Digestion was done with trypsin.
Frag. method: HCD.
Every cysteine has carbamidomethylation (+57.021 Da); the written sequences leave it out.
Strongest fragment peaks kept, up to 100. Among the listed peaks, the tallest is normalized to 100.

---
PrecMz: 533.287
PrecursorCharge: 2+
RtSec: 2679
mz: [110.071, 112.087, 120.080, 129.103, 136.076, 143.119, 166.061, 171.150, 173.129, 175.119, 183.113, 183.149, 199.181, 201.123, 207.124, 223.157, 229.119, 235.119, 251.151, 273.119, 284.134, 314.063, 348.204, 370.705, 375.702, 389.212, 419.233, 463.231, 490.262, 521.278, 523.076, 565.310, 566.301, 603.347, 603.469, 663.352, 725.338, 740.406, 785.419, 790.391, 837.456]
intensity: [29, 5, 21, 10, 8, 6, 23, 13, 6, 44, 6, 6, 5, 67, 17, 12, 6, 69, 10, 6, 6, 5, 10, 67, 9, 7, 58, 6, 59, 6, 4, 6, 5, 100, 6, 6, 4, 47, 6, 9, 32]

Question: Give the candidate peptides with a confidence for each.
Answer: DLPHITVDR
Probability: 99%
Other candidates: n/a

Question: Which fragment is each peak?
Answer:
mz,ion
603.35,y5
235.12,internal PH
370.71,y6²⁺
201.12,a2
490.26,y4
419.23,y7²⁺
740.41,y6
175.12,y1
837.46,y7
110.07,immonium H
207.12,internal PH-CO
223.16,internal HI-CO
251.15,internal HI
348.20,internal LPH
389.21,y3
463.23,b4
229.12,b2
273.12,y2-NH3
112.09,immonium R-NH3

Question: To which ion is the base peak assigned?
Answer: The peak at m/z 603.347 is y5: the last 5 residues (ITVDR), charge 1+.